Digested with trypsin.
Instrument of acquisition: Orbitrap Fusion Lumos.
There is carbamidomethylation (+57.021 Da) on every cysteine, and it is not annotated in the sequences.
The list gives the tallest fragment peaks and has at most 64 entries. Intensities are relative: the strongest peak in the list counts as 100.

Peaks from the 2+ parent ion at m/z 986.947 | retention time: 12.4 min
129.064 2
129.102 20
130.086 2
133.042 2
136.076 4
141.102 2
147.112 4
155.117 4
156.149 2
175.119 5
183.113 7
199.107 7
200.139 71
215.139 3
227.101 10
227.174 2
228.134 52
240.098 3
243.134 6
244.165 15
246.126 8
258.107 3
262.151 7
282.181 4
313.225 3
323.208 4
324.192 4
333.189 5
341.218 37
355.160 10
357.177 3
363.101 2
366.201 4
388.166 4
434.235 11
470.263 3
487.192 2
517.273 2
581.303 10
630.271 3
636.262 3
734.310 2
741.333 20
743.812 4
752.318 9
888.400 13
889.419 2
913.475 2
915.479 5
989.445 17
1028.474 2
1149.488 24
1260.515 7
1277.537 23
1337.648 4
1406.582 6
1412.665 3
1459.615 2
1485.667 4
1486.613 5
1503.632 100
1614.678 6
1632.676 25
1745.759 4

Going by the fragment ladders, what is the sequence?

Neutral mass 1971.879 Da (precursor m/z 986.947, 2+).

Here is the y series, read from the C-terminus and starting from water plus a proton (19.018):
y1 175.119: +156.101 = R
y2 262.151: +87.032 = S
y3 333.189: +71.038 = A
y4 434.235: +101.046 = T
y5 581.303: +147.068 = F
y6 741.333: +160.030 = C(+57.02)
y7 888.400: +147.067 = F
y8 989.445: +101.045 = T
y9 1149.488: +160.043 = C(+57.02)
y10 1277.537: +128.049 = Q
y11 1406.582: +129.045 = E
y12 1503.632: +97.050 = P
y13 1632.676: +129.044 = E
y14 1745.759: +113.083 = L/I
Remaining mass between the last y ion and MH+: 227.13 = a gap that fits A + R, or L/I + N, or Q + V (order open)

Series: b; read from: N-terminus; start: a proton (1.007):
b2 228.134: +227.127 = a gap that fits A + R, or L/I + N, or Q + V (order open)
b3 341.218: +113.084 = L/I
b4 470.263: +129.045 = E

Reading, N- to C-terminus: {227.127}LEPEQCTFCFTASR (unresolved stretches are given as masses). L stands for leucine or isoleucine, which have the same mass.

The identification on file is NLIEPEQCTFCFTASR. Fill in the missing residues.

NL weighs 227.127, for the gap of 227.127.
Peptide mass: 1971.882 Da (calculated).

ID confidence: very strong
Marked peaks: 1503.63 y(12) | 200.14 a(2) | 228.13 b(2) | 341.22 b(3) | 1632.68 y(13) | 1149.49 y(9) | 1277.54 y(10) | 741.33 y(6) | 989.45 y(8) | 888.40 y(7) | 434.24 y(4) | 355.16 int(PEQ) | 581.30 y(5) | 227.10 int(EP) | 752.32 y(12)^2+ | 199.11 int(EP-CO) | 262.15 y(2) | 1260.52 y(10)-NH3 | 243.13 int(IE) | 1406.58 y(11) | 1614.68 y(13)-H2O | 333.19 y(3) | 1486.61 y(12)-NH3 | 175.12 y(1) | 324.19 b(3)-NH3 | 1745.76 y(14) | 323.21 b(3)-H2O | 743.81 y(12)-NH3^2+ | 215.14 int(IE-CO) | 630.27 y(10)-H2O^2+ | 470.26 b(4) | 258.11 int(EQ) | 240.10 int(EQ-H2O) | 313.23 a(3) | 133.04 imm C(cam) | 227.17 int(LI)